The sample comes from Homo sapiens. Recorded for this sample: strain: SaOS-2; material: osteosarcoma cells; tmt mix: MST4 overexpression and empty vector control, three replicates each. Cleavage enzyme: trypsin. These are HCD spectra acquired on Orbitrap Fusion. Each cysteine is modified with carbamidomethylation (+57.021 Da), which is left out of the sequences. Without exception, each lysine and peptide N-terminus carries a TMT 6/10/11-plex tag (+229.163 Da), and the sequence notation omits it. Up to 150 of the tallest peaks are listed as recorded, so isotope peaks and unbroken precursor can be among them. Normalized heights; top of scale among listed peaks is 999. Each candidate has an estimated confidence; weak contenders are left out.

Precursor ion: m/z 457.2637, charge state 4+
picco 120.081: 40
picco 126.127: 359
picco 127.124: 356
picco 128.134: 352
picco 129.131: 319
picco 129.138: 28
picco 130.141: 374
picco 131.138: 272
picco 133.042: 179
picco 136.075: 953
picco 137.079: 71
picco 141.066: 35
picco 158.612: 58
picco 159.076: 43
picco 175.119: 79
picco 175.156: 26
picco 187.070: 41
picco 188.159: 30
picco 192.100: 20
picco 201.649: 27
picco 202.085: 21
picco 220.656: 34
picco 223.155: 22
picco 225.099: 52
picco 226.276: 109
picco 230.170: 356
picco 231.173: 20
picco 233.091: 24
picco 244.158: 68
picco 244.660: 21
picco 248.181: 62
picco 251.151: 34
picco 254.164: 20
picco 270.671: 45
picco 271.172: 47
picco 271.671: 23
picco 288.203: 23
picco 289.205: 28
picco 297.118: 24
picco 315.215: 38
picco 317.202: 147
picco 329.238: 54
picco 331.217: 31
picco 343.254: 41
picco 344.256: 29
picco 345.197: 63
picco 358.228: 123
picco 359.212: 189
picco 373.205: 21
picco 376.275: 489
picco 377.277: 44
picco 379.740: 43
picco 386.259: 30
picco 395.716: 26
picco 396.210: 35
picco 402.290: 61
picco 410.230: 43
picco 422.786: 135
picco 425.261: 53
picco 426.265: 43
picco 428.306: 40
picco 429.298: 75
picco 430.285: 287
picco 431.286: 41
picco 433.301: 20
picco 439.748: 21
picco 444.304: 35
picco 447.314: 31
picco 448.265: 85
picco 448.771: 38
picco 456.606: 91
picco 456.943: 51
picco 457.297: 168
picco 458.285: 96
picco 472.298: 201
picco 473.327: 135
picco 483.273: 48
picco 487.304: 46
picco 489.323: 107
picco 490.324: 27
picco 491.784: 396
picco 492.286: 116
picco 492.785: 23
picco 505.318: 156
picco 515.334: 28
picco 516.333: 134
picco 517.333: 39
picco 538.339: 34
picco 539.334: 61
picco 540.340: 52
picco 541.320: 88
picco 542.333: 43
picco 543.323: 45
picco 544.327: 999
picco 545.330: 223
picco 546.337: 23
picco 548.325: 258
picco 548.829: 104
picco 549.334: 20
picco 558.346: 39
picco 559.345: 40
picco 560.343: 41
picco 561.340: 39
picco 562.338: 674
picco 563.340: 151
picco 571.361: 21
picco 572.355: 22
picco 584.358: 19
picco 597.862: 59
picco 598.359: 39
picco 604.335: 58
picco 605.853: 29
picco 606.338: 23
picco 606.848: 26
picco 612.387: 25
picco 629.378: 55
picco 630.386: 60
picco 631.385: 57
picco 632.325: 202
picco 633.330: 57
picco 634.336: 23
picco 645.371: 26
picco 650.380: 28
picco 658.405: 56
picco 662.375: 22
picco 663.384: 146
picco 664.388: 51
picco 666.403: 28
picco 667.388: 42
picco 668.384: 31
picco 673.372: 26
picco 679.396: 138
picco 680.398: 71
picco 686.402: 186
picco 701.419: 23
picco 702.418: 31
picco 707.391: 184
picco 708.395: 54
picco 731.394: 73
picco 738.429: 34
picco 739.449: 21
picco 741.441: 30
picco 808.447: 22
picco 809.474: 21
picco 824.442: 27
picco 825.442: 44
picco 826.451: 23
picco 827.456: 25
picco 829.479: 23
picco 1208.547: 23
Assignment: ELCVLSHERPK, 0.99
Elemental formula: C74[13C]8H138N20[15N]2O22S
Theoretical neutral mass: 1825.0286 Da
Explained intensity: 38%
Cleavages seen: 10 of 10
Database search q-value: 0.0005
From protein: E3 ubiquitin-protein ligase RNF168 (RNF168, Q8IYW5)
Position in protein: 324-334
Organism: Homo sapiens
Explained peaks: tag reporter (126.127), tag reporter (127.124), tag reporter (128.134), tag reporter (129.131), tag reporter (129.138), tag reporter (130.141), tag reporter (131.138), immonium C(cam) (133.042), intact tag (230.170), intact tag+i (231.173), y3²⁺ (315.215), a1 (331.217), b1 (359.212), y1 (376.275), y1+i (377.277), y4²⁺ (379.740), a2 (444.304), y5²⁺ (448.265), y5²⁺+i (448.771), b2 (472.298), y2 (473.327), y6-NH3²⁺ (483.273), y6²⁺ (491.784), y6²⁺+i (492.286), y6²⁺+2i (492.785), y7²⁺ (548.325), y7²⁺+i (548.829), y7²⁺+2i (549.334), y8²⁺ (597.862), y8²⁺+i (598.359), a3 (604.335), b3 (632.325), b3+i (633.330), b3+2i (634.336), b4 (731.394), y4-NH3 (741.441)